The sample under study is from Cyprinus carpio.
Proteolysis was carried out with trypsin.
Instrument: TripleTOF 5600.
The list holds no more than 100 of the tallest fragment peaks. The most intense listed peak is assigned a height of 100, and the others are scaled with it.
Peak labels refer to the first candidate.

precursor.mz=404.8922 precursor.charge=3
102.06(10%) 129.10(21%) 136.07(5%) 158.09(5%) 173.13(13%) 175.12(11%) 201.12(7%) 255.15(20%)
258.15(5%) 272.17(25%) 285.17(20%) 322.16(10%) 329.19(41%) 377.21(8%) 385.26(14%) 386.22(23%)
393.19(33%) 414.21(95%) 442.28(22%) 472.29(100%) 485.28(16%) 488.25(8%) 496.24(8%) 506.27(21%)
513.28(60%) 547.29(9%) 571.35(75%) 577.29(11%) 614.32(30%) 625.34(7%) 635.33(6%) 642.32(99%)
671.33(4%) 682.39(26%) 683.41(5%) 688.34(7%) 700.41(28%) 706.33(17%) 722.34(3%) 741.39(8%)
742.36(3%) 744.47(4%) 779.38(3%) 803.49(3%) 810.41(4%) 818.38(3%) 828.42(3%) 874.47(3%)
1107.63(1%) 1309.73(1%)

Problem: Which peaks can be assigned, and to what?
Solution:
* 175.12 = y1
* 272.17 = y2
* 385.26 = y3
* 472.29 = y4
* 571.35 = y5
* 700.41 = y6
* 285.17 = b2
* 414.21 = b3
* 513.28 = b4
* 642.32 = b5
* 741.39 = b6
* 828.42 = b7
* 158.09 = y1-17
* 255.15 = y2-17
* 682.39 = y6-18
* 810.41 = b7-18
* 485.28 = a4
* 614.32 = a5
* 173.13 = internal SL-28
* 201.12 = internal SL
* 102.06 = immonium E

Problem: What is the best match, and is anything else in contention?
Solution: RQEVEVSLPR, very strong

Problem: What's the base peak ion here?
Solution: mz=472.29; ion=y4; description=the last 4 residues (SLPR), charge 1+

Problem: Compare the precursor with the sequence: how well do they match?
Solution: Calc. m/z 404.8947, error -6.1 ppm.

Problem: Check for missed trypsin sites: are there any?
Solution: The missed-cleavage count is 1, with no cut after R1.